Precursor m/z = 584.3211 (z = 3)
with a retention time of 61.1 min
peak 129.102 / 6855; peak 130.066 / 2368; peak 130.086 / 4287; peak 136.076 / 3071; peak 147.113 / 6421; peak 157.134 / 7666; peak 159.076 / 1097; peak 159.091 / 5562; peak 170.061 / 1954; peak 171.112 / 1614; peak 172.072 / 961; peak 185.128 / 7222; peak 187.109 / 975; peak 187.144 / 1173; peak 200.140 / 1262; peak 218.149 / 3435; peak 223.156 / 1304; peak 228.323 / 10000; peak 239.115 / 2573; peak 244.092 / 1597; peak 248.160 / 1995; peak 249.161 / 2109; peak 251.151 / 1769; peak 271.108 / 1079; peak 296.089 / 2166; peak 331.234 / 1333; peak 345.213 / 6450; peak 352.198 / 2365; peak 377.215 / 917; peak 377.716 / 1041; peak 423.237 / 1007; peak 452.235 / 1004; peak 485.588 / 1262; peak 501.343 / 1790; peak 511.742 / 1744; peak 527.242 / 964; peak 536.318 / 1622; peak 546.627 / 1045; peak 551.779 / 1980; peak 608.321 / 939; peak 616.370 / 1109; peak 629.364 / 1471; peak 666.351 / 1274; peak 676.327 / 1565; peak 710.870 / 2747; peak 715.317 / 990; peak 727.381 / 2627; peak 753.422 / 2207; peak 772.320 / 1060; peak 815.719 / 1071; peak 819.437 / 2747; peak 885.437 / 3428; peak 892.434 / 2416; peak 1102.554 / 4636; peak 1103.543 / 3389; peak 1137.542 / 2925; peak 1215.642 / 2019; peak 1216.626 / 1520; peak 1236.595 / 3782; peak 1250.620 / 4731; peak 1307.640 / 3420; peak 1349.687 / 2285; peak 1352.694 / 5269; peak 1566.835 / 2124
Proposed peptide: IALTHLGYEHDVALAK - 99%
Monoisotopic mass: 1749.9414 Da
Mass error: +0.1 ppm
Cleavages seen: 13 of 15
From protein: Bifunctional UDP-sugar hydrolase/5'-nucleotidase periplasmic (ushA, A0AAX2J872)
Neutral mass: 1749.941 Da
Fragment matches: 147.113 y(1), 218.149 y(2), 331.234 y(3), 501.343 y(5), 616.370 y(6), 753.422 y(7), 377.215 y(7)++, 1102.554 y(10), 551.779 y(10)++, 1215.642 y(11), 608.321 y(11)++, 1352.694 y(12), 727.381 y(13)++, 1566.835 y(14), 819.437 y(15)++, 546.627 y(15)+++, 185.128 b(2), 536.318 b(5), 1250.620 b(11), 1349.687 b(12), 710.870 b(13)++, 129.102 y(1)-H2O, 130.086 y(1)-NH3, 200.140 y(2)-H2O, 666.351 b(12)-H2O++, 157.134 a(2), 171.112 LG internal, 223.156 HL-CO internal, 239.115 TH internal, 251.151 HL internal, 352.198 LTH internal, 423.237 ALTH internal, 136.076 imm Y

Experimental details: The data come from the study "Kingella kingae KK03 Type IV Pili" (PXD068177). Source species: Kingella kingae PYKK081. Sample conditions: strain: KK03; genotype: wild type; material: purified type IV pili; medium: chocolate agar. Digested with trypsin. Mass spectrometer used: Orbitrap Exploris 480.